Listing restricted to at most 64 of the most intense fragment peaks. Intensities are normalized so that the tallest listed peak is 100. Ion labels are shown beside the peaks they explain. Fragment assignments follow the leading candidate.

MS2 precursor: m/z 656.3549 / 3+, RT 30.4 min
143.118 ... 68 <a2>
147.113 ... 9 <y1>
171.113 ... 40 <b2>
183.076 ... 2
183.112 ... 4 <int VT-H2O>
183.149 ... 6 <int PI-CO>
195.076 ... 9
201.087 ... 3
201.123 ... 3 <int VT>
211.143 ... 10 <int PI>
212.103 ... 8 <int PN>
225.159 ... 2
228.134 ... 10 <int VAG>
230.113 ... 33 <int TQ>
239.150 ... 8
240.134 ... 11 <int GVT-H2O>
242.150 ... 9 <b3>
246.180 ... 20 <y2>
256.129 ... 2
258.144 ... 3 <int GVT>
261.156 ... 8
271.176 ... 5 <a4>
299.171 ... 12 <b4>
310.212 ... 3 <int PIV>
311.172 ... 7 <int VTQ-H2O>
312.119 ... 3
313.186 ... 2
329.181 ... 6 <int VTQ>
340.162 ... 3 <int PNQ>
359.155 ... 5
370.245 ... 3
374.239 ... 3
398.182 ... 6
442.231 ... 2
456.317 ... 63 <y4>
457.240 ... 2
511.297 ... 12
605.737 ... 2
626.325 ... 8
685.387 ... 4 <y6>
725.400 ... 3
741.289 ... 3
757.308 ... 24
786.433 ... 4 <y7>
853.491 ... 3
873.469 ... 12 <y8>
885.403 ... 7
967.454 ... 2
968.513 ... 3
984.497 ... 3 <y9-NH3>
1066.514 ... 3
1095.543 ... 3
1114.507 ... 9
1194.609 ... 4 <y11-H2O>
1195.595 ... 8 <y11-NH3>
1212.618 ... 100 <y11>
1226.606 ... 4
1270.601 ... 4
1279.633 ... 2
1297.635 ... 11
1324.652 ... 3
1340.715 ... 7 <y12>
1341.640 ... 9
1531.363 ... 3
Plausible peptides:
1. AVAGVTQKPNQSTNDPIVK 99%
Calculated monoisotopic mass: 1966.0484 Da; Intensity explained: 72%; Bond coverage: 11 of 18; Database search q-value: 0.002; Source protein: ATP synthase subunit b (G4VJX8); Protein positions: 28-46; Cleavage: one end was not made by the enzyme; Stretches of unproven order: A1-V2, V5-Q7, P9-Q11, N14-D15, P16-I17

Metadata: Sample origin: Schistosoma mansoni. Conditions of this sample: material: esophageal fragment of adult worm; time: adult, 45 days after mouse infection. Cleavage enzyme: trypsin. Data acquired on Q Exactive HF.